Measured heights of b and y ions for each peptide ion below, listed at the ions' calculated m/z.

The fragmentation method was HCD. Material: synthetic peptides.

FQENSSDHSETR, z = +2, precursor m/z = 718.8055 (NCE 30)
175.12,11.1 y1 / 276.13,91.7 b2 / 276.17,52.8 y2 / 405.18,19.4 b3 / 459.70,2.8 y8++ / 492.24,30.6 y4 / 516.72,11.1 y9++ / 581.24,27.8 y10++
629.30,58.3 y5 / 645.27,19.4 y11++ / 693.28,13.9 b6 / 744.33,16.7 y6 / 808.31,2.8 b7 / 831.36,30.6 y7 / 918.39,38.9 y8 / 945.37,8.3 b8
1032.43,55.6 y9 / 1161.48,100.0 y10

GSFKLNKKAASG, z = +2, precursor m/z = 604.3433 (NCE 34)
145.06,13.3 b2 / 163.07,40.0 y2 / 234.11,10.0 y3 / 420.22,13.3 b4 / 433.24,33.3 y5 / 452.27,20.0 b8++ / 458.78,36.7 y9++ / 487.79,40.0 b9++
523.31,100.0 b10++ / 532.32,30.0 y10++ / 533.31,33.3 b5 / 561.34,20.0 y6 / 566.83,36.7 b11++ / 647.35,13.3 b6 / 675.38,40.0 y7 / 775.45,13.3 b7
788.46,56.7 y8 / 903.54,6.7 b8 / 916.56,16.7 y9

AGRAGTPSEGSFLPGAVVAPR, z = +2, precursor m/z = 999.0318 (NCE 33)
175.12,21.0 y1 / 272.17,46.0 y2 / 285.17,37.0 b3 / 343.21,28.0 y3 / 356.20,6.0 b4 / 442.28,19.0 y4 / 514.27,28.0 b6 / 559.76,7.0 b12++
616.31,9.0 b13++ / 728.86,30.0 b16++ / 766.46,100.0 y8 / 778.40,20.0 b17++ / 792.92,6.0 y16++ / 827.40,61.0 b9 / 879.54,26.0 y9 / 935.00,9.0 y19++
1026.61,22.0 y10 / 1113.64,9.0 y11 / 1118.52,30.0 b12 / 1170.66,75.0 y12 / 1231.61,66.0 b13 / 1386.74,7.0 y14 / 1456.72,9.0 b16 / 1483.79,59.0 y15

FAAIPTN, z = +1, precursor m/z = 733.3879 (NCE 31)
133.06,3.0 y1 / 219.11,24.0 b2 / 234.11,21.0 y2 / 290.15,59.0 b3 / 331.16,100.0 y3 / 403.23,2.0 b4 / 444.25,3.0 y4

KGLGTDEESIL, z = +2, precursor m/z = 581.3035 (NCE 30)
132.10,48.0 y1 / 245.19,17.0 y2 / 299.21,3.0 b3 / 356.23,2.0 b4 / 415.70,3.0 b8++ / 457.28,3.0 b5 / 459.21,11.0 b9++ / 515.76,1.0 b10++
572.30,8.0 b6 / 701.35,11.0 b7 / 830.39,24.0 b8 / 917.42,100.0 b9 / 1030.51,39.0 b10